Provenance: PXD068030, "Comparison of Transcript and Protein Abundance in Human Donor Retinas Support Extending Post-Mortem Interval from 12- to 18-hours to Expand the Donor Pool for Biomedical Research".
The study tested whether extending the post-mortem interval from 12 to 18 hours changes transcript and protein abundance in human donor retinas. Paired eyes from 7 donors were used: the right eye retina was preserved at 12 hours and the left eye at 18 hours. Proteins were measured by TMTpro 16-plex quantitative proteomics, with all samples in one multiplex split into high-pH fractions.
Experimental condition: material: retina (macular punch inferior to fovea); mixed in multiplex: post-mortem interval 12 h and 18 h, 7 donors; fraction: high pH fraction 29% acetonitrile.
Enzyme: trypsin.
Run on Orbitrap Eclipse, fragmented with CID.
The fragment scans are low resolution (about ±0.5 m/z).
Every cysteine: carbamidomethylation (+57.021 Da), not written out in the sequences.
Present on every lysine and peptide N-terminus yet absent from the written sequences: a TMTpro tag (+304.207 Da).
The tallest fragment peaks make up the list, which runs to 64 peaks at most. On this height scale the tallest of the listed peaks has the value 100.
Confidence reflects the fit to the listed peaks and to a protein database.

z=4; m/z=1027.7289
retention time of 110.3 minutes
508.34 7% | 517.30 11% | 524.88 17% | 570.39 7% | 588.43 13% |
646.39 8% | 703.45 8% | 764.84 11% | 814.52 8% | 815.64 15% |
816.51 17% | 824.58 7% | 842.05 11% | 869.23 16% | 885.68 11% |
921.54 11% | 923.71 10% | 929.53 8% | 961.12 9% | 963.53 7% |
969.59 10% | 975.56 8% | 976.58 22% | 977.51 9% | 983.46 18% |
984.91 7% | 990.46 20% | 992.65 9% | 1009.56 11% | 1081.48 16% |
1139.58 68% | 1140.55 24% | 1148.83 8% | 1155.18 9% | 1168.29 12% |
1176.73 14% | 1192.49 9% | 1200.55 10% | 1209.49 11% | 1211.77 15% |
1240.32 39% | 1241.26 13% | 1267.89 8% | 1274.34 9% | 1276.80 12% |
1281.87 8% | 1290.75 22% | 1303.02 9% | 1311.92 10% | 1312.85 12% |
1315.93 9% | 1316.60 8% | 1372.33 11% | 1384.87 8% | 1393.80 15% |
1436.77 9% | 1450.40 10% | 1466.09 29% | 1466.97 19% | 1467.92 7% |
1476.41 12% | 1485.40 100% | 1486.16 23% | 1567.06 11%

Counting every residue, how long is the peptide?
32 residues in total.

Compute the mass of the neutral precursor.
Take the m/z, subtract 1.00728, multiply what remains by 4, and you get 4106.886 Da.

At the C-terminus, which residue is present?
The residue is arginine (R).

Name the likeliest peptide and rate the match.
SPLTICYPEYTGSNTYEEAAAYIQCQFEDLNR (confident)

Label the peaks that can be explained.
y4 at 517.30 | y5 at 646.39 | y7 at 921.54 | y8 at 1081.48 | y9 at 1209.49 | y13++ at 814.52 | y19++ at 1168.29 | y20++ at 1211.77 | y21++ at 1240.32 | y22++ at 1290.75 | y23++ at 1372.33 | y24++ at 1436.77 | y25++ at 1485.40 | b4 at 703.45 | b5 at 816.51 | b6 at 976.58 | b7 at 1139.58 | b7++ at 570.39 | b20++ at 1276.80 | b22++ at 1393.80 | b23++ at 1450.40 | y9-NH3 at 1192.49 | b22-H2O++ at 1384.87 | b6 13C at 977.51 | b7 13C at 1140.55